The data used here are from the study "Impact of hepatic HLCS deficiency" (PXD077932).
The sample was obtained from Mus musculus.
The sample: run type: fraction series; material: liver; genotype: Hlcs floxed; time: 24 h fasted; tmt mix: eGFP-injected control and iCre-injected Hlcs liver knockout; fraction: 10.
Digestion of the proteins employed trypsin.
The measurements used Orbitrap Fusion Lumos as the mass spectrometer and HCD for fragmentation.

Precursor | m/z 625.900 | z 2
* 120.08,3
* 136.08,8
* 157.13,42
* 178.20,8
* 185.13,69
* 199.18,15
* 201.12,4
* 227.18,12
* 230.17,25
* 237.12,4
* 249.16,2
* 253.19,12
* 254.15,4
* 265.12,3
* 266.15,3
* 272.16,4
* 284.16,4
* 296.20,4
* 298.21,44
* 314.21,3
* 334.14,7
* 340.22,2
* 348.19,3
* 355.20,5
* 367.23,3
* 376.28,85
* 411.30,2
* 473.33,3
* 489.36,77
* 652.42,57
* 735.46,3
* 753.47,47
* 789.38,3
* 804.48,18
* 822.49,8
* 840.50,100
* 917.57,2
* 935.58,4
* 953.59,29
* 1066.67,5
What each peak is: 376.28 -> y1+ | 489.36 -> y2+ | 652.42 -> y3+ | 753.47 -> y4+ | 840.50 -> y5+ | 953.59 -> y6+ | 1066.67 -> y7+ | 185.13 -> b2+ | 298.21 -> b3+ | 411.30 -> b4+ | 735.46 -> y4-H2O+ | 822.49 -> y5-H2O+ | 935.58 -> y6-H2O+ | 157.13 -> a2+ | 199.18 -> internal-LL-CO | 201.12 -> internal-LS | 227.18 -> internal-LL | 237.12 -> internal-TY-CO | 265.12 -> internal-TY | 296.20 -> internal-LLS-H2O | 314.21 -> internal-LLS | 136.08 -> imm. Y | 230.17 -> cleaved tag
Candidates:
1. ALLLSTYIK(+229.16)	0.99
Elemental formula: C57[13C]4H104N11[15N]O15; Calculated monoisotopic mass: 1249.7849 Da; Bond coverage: 7 of 8; Measured neutral mass: 1249.785 Da